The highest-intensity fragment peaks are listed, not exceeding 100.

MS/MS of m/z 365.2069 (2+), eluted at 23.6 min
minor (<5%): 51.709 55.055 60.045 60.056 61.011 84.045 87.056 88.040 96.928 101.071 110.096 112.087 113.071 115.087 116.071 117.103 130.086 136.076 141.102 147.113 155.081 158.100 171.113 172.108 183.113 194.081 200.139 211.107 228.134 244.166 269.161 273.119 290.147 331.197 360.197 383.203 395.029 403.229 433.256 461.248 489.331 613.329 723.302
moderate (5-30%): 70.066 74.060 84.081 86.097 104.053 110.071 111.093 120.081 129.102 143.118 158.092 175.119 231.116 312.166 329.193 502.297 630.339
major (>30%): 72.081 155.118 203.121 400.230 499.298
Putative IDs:
1. VMVAPGR (confidence 99%)
Mods: none
Precursor mass error: -1.5 ppm
Matched intensity: 65%
Bonds covered: 5 of 6
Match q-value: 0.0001
Neutral mass: 728.399 Da
Labelled peaks: P immonium at 70.066, V immonium at 72.081, M immonium at 104.053, R-NH3 immonium at 112.087, internal VA-CO at 143.118, internal PG at 155.081, y1-NH3 at 158.092, internal VA at 171.113, y1 at 175.119, a2 at 203.121, b2 at 231.116, y3-NH3 at 312.166, y3 at 329.193, y4 at 400.230, y5 at 499.298, y6 at 630.339

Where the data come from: Sample species: Schistosoma mansoni. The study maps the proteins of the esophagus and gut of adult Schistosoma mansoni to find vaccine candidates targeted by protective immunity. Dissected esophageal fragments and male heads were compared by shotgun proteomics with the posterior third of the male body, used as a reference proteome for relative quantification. Recorded for this sample: material: esophageal fragment; time: adult, 45 days after mouse infection. Peptides were produced with trypsin as the protease.